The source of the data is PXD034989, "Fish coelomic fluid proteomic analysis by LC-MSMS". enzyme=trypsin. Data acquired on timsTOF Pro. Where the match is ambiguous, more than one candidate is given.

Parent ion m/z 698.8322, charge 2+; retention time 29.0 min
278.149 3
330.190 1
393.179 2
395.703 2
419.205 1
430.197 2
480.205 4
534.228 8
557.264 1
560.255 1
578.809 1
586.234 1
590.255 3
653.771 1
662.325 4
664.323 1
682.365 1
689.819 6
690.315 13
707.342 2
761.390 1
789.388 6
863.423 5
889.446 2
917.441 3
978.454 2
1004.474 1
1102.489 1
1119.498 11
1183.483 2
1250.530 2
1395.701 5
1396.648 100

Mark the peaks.
278.15 y2+ +MK, 393.18 y3+ +D, 480.21 y4+ +S, 707.34 y6+ +VQ, 863.42 y8+ +GV, 978.45 y9+ +D, 419.21 b3+ +RFD, 534.23 b4+ +D, 690.32 b6+ +GV, 789.39 b7+ +V, 917.44 b8+ +Q, 1004.47 b9+ +S, 1119.50 b10+ +D, 560.26 b10++, 1250.53 b11+ +M, 590.26 y5-H2O+, 1102.49 b10-NH3+, 662.33 a6+, 761.39 a7+, 889.45 a8+, 689.82 precursor-H2O++, 1396.65 precursor+

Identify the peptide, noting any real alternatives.
RFDDGVVQSDMK
Estimated confidence: secure, 99%
Not ruled out: -

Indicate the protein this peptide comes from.
Heat shock cognate 70 kDa protein (hsc71, P08108, Oncorhynchus mykiss), residues 77 to 88; number of other genes with the same peptide: 44.

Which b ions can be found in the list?
b3, b4, b6, b7, b8, b9, b10 and b11.

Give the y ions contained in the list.
y2, y3, y4, y6, y8 and y9.